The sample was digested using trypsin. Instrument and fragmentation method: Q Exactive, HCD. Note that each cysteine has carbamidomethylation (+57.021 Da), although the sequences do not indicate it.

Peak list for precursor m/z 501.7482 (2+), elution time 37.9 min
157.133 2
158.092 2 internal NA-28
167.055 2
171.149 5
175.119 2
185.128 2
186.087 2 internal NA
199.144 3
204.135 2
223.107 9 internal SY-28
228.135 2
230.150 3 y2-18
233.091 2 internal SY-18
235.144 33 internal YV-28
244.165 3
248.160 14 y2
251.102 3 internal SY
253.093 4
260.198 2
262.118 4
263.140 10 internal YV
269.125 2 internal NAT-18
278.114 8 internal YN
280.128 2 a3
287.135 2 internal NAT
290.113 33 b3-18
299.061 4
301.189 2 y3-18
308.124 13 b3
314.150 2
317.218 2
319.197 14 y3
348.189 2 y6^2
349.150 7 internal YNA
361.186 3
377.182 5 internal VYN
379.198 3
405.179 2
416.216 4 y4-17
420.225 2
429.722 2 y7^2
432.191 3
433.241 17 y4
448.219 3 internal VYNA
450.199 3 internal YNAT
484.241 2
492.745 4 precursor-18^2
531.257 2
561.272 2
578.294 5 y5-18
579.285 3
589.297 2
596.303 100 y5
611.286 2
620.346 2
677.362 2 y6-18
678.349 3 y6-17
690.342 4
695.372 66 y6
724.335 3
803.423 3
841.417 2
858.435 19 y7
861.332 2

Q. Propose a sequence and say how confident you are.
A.
  GSYVYNATK (99%)

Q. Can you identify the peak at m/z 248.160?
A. The peak at m/z 248.160 belongs to y2, i.e. the last 2 residues (TK), charge 1+.

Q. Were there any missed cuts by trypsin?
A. No, none.

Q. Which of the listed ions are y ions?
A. y2, y3, y4, y5, y6 and y7.